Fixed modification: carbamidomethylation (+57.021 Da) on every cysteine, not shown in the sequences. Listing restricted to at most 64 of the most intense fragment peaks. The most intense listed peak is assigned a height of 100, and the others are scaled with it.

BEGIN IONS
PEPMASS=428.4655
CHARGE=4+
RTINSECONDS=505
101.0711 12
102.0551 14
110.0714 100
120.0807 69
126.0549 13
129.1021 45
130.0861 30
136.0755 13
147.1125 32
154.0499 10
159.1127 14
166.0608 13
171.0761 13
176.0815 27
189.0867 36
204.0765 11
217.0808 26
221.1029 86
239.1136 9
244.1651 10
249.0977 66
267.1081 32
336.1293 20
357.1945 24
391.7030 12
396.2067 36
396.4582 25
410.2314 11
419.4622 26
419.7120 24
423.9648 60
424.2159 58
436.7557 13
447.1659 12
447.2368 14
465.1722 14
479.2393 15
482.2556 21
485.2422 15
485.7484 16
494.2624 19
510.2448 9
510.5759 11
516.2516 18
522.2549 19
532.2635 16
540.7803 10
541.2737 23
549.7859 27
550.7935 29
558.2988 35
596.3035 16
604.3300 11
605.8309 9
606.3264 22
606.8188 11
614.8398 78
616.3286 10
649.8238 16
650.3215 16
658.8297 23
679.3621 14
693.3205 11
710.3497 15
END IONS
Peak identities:
101.07	immonium Q
102.06	a1+
110.07	immonium H
129.10	y1-H2O+
130.09	y1-NH3+
147.11	y1+
189.09	internal SE-CO
217.08	internal SE
239.11	a2+
249.10	b2-H2O+
267.11	b2+
336.13	b3-H2O+
396.21	y13++++
396.46	y13++++ M+1
410.23	y10+++
423.96	parent-H2O++++
424.22	parent-NH3++++
436.76	y7++
465.17	b4-H2O+
482.26	y12+++
522.25	b13+++
549.79	y9-NH3++
558.30	y9++
605.83	y10-H2O++
606.33	y10-NH3++
614.84	y10++
679.36	y11++
Proposed peptide: EHSELQDRLERGNK
Probability: 90%
Mods: none
Share of listed intensity explained: 55%
From protein: B-cell receptor-associated protein 29 (BCAP29, Q9UHQ4)
Location: 225-238
Species: Homo sapiens
Order not shown by the fragments: Q6-D7, R8-N13

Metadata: Sample: Homo sapiens. The sample: method: Q Exactive, LC-MS/MS. The peptides result from digestion with trypsin. These are HCD spectra.